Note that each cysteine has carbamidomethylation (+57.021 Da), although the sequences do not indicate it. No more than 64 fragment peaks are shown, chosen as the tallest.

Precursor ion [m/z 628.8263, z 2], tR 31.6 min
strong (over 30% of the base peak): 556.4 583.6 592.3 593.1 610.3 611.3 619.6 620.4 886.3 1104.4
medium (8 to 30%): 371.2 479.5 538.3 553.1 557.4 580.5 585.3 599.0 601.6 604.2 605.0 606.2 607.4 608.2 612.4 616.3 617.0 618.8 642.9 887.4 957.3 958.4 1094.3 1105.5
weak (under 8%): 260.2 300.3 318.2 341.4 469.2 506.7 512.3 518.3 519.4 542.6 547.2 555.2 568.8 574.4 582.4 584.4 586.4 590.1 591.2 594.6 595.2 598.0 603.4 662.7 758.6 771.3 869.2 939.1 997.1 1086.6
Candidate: R(+6)PGYGAYDAFK(+6) 99%
Chemical formula: C46[13C]12H81N15O16; Monoisotopic mass: 1255.6388 Da; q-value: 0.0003; From protein: Eukaryotic translation initiation factor 2 subunit 1 (Eif2s1, Q6ZWX6); Protein's organism: Mus musculus; Observed mass: 1255.638 Da; Residues the ladder does not order: G3-Y7
Annotated peaks: 371.2 is y(3), 1094.3 is y(10), 260.2 is b(2), 771.3 is b(7), 886.3 is b(8), 957.3 is b(9), 1104.4 is b(10), 469.2 is y(4)-NH3, 591.2 is b(6)-NH3, 869.2 is b(8)-NH3, 1086.6 is b(10)-H2O, 619.6 is precursor-H2O²⁺, 887.4 is b(8) 13C, 958.4 is b(9) 13C, 1105.5 is b(10) 13C

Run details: Taxon: Mus musculus. Experimental condition: strain: TtT/GF; material: cultured cells; silac mix: vehicle (light) and TGFβ (heavy); fraction: fraction 18. The digesting enzyme was trypsin. Instrument: LTQ Orbitrap. Fragment masses are of low resolution, good to about 0.5 m/z.